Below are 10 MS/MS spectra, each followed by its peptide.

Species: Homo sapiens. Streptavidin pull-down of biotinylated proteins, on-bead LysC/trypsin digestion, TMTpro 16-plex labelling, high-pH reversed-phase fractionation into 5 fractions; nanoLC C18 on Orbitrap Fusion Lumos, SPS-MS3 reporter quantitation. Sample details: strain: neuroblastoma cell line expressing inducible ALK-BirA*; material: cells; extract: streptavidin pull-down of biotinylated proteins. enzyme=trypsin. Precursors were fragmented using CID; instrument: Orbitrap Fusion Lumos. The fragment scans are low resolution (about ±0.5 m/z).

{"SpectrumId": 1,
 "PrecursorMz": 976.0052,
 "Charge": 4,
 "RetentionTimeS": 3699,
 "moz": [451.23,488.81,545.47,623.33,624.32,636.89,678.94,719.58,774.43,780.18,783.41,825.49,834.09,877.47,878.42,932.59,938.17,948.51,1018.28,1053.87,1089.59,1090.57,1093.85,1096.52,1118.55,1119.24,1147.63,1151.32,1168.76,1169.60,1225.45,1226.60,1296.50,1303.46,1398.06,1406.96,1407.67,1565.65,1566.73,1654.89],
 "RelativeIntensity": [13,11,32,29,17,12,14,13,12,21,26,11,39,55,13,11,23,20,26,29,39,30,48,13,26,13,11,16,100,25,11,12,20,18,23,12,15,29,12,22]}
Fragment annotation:
451.23  y1
623.33  y3
1096.52  y7
1225.45  y8
1296.50  y9
1565.65  y12
783.41  y12++
834.09  y13++
1406.96  y21++
938.17  y21+++
877.47  b6
488.81  b7++
1089.59  b8
545.47  b8++
1018.28  b14++
1053.87  b15++
1118.55  b16++
1168.76  b17++
1303.46  b20++
948.51  a7
1093.85  y26-H2O+++ or b26+++
878.42  b6 iso1
1090.57  b8 iso1
1566.73  y12 iso1
Call: [TMTpro]-VTVDTGVIPASEEK[TMTpro]AETPTAAEDDNEGDK[TMTpro] (strong)
Chemical formula: C147[13C]21H273N35[15N]6O63 | Monoisotopic mass: 3899.9946 Da | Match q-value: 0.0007 | Organism: Homo sapiens | Residues the ladder does not order: V1-G6, P9-K14, P18-A20, D23-E26, G27-D28

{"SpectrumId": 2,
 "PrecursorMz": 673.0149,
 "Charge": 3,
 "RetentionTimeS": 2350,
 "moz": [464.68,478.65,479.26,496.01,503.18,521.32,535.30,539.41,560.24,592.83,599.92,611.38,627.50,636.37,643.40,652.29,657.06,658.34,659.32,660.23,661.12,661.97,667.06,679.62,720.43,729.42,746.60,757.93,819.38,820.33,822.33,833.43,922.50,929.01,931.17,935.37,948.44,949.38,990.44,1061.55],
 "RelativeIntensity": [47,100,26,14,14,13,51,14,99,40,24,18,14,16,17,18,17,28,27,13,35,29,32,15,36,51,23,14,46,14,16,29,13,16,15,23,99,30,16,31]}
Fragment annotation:
560.24  y5
659.32  y6
833.43  y8
948.44  y9
1061.55  y10
599.92  y11++
819.38  b6
478.65  b7++
535.30  b8++
592.83  b9++
636.37  b10++
729.42  b12++
627.50  b10-H2O++
720.43  b12-H2O++
667.06  precursor-H2O+++
660.23  y6 iso1
820.33  b6 iso1
949.38  y9 iso1
Call: [TMTpro]-SAGPSDHIDSSVTGVQR (very strong)
Chemical formula: C77[13C]7H138N24[15N]2O31 | Monoisotopic mass: 2016.0197 Da | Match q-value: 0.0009 | Organism: Homo sapiens | Residues the ladder does not order: S1-D6, T13-R17

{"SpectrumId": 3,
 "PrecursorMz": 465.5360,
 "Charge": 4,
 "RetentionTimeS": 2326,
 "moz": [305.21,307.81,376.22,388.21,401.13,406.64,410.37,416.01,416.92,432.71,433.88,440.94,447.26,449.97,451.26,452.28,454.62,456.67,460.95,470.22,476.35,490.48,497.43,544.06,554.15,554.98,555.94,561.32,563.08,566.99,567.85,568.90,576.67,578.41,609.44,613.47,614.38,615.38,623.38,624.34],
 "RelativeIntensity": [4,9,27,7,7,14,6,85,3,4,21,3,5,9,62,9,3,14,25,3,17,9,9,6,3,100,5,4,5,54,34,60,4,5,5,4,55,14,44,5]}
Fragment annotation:
451.26  y1
614.38  y2
307.81  y2++
376.22  y3++
440.94  y4++
497.43  y5++
433.88  b2++
490.48  b3++
554.98  b4++
623.38  b5++
416.01  b5+++
452.28  y1 iso1
615.38  y2 iso1
Call: [TMTpro]-K[TMTpro]ELEHYK[TMTpro] (very strong)
Chemical formula: C67[13C]21H142N14[15N]6O22 | Monoisotopic mass: 1858.1134 Da | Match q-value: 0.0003 | Organism: Homo sapiens | Residues the ladder does not order: K1-E2

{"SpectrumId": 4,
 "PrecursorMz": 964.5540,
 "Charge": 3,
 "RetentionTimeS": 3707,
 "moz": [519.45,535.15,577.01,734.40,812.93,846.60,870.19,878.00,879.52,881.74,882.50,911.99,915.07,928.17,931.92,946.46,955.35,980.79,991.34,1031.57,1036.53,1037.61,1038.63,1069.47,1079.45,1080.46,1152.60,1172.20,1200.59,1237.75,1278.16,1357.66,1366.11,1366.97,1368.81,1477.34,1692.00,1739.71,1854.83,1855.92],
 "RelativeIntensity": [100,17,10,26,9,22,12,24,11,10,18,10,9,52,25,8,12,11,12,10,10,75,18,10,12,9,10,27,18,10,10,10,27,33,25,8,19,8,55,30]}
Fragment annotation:
1037.61  y4
519.45  y4++
1152.60  y5
577.01  y5++
1692.00  y10
846.60  y10++
911.99  y11++
980.79  y12++
1031.57  y13++
1079.45  y14++
1237.75  y17++
734.40  b4
1069.47  b7
535.15  b7++
1200.59  b8
812.93  b12++
1854.83  b14
928.17  b14++
1038.63  y4 iso1
1855.92  b14 iso1
Call: [TMTpro]-LSQTPTHMPTILDDPGK[TMTpro]K[TMTpro] (very strong)
Chemical formula: C110[13C]21H218N26[15N]6O37S | Monoisotopic mass: 2890.6408 Da | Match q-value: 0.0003 | Organism: Homo sapiens | Residues the ladder does not order: S2-T4, P9-L12, P15-K18

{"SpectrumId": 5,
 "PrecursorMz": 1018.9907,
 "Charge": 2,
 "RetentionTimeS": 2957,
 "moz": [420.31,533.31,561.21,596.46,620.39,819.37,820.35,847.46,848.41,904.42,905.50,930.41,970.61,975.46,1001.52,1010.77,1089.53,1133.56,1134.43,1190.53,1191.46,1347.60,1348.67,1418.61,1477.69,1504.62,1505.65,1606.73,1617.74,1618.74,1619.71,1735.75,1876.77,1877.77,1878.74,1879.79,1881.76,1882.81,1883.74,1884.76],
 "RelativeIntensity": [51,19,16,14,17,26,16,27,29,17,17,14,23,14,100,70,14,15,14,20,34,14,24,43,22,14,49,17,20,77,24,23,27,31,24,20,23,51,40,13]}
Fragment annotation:
561.21  y4
819.37  y6
1133.56  y9
1190.53  y10
1504.62  y14
1617.74  y15
420.31  b1
533.31  b2
620.39  b3
847.46  b6
904.42  b7
1089.53  b9
1347.60  b11
930.41  y7-H2O
820.35  y6 iso1
1134.43  y9 iso1
Call: [TMTpro]-DLSGGLGGQEEEEEQR (very strong)
Chemical formula: C76[13C]7H134N22[15N]2O35 | Monoisotopic mass: 2035.9619 Da | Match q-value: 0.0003 | Organism: Homo sapiens | Residues the ladder does not order: G4-L6, G8-Q9, E13-R16

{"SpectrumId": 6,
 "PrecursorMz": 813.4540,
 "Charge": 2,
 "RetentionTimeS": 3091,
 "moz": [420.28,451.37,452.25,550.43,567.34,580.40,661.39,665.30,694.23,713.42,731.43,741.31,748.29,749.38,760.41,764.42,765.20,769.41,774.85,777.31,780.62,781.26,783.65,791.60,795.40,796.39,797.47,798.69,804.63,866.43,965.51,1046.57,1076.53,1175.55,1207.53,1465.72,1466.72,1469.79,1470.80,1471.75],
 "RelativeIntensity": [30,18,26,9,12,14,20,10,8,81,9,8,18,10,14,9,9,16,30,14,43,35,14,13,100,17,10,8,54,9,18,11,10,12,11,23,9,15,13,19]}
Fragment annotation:
451.37  y1
580.40  y2
866.43  y5
965.51  y6
661.39  b3
760.41  b4
1046.57  b7
1175.55  b8
804.63  precursor-H2O++
Call: [TMTpro]-LQDVGNDEK[TMTpro] (very strong)
Chemical formula: C57[13C]14H118N14[15N]4O24 | Monoisotopic mass: 1624.8917 Da | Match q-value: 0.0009 | Organism: Homo sapiens | Residues the ladder does not order: L1-D3, G5-D7

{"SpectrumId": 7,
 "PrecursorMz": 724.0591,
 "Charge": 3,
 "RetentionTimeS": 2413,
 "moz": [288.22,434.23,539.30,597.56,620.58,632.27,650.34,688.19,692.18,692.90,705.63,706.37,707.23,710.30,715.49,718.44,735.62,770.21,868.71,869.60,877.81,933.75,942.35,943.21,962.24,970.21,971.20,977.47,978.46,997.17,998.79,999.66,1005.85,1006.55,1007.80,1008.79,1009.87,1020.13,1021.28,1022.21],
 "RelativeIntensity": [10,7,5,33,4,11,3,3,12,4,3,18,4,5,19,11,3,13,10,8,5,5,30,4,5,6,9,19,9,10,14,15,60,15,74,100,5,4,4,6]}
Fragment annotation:
288.22  y2
632.27  y5
597.56  y7++
434.23  b1
977.47  b6
705.63  b7++
770.21  b8++
942.35  b11++
998.79  b12++
706.37  a4
868.71  b10-H2O++ or y12++
978.46  b6 iso1
Call: [TMTpro]-ESVNQDK[TMTpro]ESQELR (very strong)
Chemical formula: C78[13C]14H154N22[15N]4O33 | Monoisotopic mass: 2169.1523 Da | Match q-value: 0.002 | Organism: Homo sapiens | Residues the ladder does not order: S2-D6, S9-E11

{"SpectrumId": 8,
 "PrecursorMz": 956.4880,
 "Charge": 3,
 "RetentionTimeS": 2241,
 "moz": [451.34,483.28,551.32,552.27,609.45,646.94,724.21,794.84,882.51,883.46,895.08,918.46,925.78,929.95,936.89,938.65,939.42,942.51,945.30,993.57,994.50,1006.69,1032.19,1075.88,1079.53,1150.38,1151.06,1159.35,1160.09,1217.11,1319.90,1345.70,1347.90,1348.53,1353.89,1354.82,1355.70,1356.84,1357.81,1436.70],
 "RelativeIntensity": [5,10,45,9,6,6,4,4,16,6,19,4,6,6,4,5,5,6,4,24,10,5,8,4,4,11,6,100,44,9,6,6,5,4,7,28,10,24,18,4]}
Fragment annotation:
451.34  y1
609.45  y3
882.51  y6
895.08  y15++
1159.35  y21++
551.32  b2
1079.53  b8
993.57  b17++
1150.38  y21-H2O++
552.27  b2 iso1
883.46  y6 iso1
Call: [TMTpro]-MDPASSGEGRPVSGHTDTTASAK[TMTpro] (strong)
Chemical formula: C106[13C]14H197N31[15N]4O43S | Monoisotopic mass: 2866.4376 Da | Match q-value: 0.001 | Organism: Homo sapiens | Residues the ladder does not order: M1-D2, P3-E8, G9-D17, T18-A20, S21-A22

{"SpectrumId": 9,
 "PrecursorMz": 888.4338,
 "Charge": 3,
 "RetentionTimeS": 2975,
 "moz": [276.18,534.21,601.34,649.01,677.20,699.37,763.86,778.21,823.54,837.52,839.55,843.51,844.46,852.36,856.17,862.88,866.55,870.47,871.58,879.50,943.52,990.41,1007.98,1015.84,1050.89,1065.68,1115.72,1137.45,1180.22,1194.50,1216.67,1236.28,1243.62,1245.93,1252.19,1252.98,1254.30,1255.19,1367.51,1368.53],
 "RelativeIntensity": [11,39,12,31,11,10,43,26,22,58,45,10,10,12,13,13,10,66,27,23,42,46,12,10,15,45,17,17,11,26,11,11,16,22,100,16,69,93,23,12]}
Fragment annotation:
276.18  y2
534.21  y4
778.21  y6
990.41  y8
1137.45  y9
1367.51  y11
1015.84  y14++
1050.89  y15++
1115.72  y16++
649.01  b6++
699.37  b7++
763.86  b8++
837.52  b9++
943.52  b11++
1007.98  b12++
1065.68  b13++
1194.50  b15++
1236.28  b16-H2O++
1368.53  y11 iso1
Call: [TMTpro]-EEAK[TMTpro]TETEFPDEDEETR (very strong)
Chemical formula: C100[13C]14H177N23[15N]4O45 | Monoisotopic mass: 2662.2743 Da | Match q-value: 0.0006 | Organism: Homo sapiens | Residues the ladder does not order: K4-E6, P10-D11, T16-R17

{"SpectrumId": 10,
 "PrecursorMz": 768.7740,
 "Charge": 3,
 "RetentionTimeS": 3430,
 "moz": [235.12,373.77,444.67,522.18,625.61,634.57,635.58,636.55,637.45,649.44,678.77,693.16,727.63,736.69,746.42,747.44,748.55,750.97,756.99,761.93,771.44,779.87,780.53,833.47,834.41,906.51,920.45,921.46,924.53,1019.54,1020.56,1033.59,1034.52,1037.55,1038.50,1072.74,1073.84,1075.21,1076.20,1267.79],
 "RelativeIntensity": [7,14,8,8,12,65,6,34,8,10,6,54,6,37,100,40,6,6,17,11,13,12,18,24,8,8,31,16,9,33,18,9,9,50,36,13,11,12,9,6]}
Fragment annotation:
649.44  y3
746.42  y4
373.77  y4++
833.47  y5
920.45  y6
1033.59  y7
1267.79  y9
634.57  y9++
924.53  b7
1037.55  b8
636.55  b10++
693.16  b11++
736.69  b12++
779.87  b13++
1019.54  b8-H2O
747.44  y4 iso1
834.41  y5 iso1
921.46  y6 iso1
1020.56  b8-H2O iso1
1038.50  b8 iso1
Call: [TMTpro]-LGSSSTSIPHLSSPPTK[TMTpro] (very strong)
Chemical formula: C89[13C]14H172N22[15N]4O32 | Monoisotopic mass: 2303.2982 Da | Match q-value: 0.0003 | Organism: Homo sapiens | Residues the ladder does not order: L1-S7, P9-H10, P15-K17